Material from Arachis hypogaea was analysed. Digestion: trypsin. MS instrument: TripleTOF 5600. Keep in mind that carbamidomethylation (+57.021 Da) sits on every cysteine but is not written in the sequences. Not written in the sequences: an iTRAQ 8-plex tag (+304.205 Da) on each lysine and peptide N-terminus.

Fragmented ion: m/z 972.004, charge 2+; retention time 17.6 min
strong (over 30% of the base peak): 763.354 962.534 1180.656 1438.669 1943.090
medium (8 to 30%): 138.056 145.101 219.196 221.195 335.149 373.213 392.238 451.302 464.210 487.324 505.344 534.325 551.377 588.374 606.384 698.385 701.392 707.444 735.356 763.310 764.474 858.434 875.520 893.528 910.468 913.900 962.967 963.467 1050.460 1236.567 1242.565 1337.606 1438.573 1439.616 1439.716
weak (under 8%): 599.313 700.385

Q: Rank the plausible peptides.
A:
1. SLTTSVTADGIEECR (confident)

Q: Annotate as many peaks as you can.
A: 763.354 y6 | 1180.656 b9 | 1438.669 y13 | 963.467 prec-NH3²⁺ | 1050.460 y9 | 893.528 b6 | 1236.567 y11 | 335.149 y2 | 392.238 b1 | 962.967 prec-H2O²⁺ | 606.384 b3 | 707.444 b4 | 875.520 b6-H2O | 1337.606 y12 | 487.324 b2-H2O | 588.374 b3-H2O

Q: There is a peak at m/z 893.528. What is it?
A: What appears at m/z 893.528 is b6, namely the first 6 residues (SLTTSV), charge 1+.

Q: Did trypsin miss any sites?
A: No.

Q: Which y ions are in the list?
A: y2, y6, y9, y11, y12 and y13.

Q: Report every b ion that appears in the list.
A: b1, b3, b4, b6 and b9.